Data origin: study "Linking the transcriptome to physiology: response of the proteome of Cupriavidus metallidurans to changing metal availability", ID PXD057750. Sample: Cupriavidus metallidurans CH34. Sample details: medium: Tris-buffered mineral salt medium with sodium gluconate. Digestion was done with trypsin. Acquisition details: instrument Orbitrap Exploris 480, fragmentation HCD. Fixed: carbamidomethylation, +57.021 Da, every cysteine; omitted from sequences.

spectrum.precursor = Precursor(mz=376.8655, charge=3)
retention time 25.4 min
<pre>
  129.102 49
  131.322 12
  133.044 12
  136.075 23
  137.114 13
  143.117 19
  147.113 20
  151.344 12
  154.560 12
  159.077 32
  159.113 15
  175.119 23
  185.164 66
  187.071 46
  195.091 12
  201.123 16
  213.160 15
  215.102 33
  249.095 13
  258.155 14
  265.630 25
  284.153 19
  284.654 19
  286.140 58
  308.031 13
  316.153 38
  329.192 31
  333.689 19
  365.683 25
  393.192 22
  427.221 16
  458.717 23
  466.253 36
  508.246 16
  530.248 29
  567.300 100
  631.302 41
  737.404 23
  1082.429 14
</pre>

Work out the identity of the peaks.
175.119,y1 +R
393.192,y3 +AM(ox)
530.248,y4 +H
265.630,y4^2+
631.302,y5 +T
316.153,y5^2+
365.683,y6^2+ +V
458.717,y8^2+ +DA
508.246,y9^2+ +V
213.160,b2 +IV
258.155,y2-CH4SO
329.192,y3-CH4SO
466.253,y4-CH4SO
567.300,y5-CH4SO
284.153,y5-CH4SO^2+
333.689,y6-CH4SO^2+
737.404,y7-CH4SO
185.164,a2
286.140,int(VDA)

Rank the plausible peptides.
IVDAVTHAM(ox)R (prob. 0.99)

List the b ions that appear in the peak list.
b2.

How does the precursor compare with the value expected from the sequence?
That is an error of -0.9 ppm, since the calculated m/z is 376.8659.